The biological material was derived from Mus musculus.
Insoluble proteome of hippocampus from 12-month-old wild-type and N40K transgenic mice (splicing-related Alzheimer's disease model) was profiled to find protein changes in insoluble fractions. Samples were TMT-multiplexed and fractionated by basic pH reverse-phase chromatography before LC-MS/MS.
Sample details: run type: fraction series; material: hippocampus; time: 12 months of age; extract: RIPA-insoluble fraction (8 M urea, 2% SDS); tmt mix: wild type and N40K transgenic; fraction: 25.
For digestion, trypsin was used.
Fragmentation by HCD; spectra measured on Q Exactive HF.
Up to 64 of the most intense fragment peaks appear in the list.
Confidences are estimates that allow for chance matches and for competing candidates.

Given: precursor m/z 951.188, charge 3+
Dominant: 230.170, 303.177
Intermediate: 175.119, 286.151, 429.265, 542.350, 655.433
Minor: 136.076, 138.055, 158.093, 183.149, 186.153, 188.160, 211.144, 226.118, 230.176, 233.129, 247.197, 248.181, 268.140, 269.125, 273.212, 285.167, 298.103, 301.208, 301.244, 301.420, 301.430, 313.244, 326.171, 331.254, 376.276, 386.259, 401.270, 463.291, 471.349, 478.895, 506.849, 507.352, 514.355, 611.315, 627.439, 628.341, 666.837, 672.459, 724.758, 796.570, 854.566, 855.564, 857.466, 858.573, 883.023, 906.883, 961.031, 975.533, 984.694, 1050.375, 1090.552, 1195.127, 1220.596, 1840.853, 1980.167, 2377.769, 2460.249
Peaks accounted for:
175.12  y1 +R
303.18  y2 +Q
628.34  y5 +PLD
1090.55  y9
301.21  b1 +[TMT6plex]-A
429.27  b2 +Q
542.35  b3 +L
655.43  b4 +I
506.85  b5²⁺ +K[TMT6plex]
158.09  y1-NH3
285.17  y2-H2O
286.15  y2-NH3
611.32  y5-NH3
273.21  a1
401.27  a2
514.36  a3
627.44  a4
183.15  LP-CO internal
211.14  LP internal
326.17  PLD internal
471.35  IK[TMT6plex] internal
136.08  imm Y
230.17  cleaved tag
Plausible peptides: {"[TMT6plex]-AQLIK[TMT6plex]PYMTQEGEYLPLDQR": "good"}
Mods: a TMT 6/10/11-plex tag on the N-terminus and a TMT 6/10/11-plex tag on K5; Chemical formula: C123[13C]8H209N29[15N]2O37S; Calculated monoisotopic mass: 2850.5355 Da; Explained intensity: 71%; Cleavages seen: 9 of 19; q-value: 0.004; Observed mass: 2850.542 Da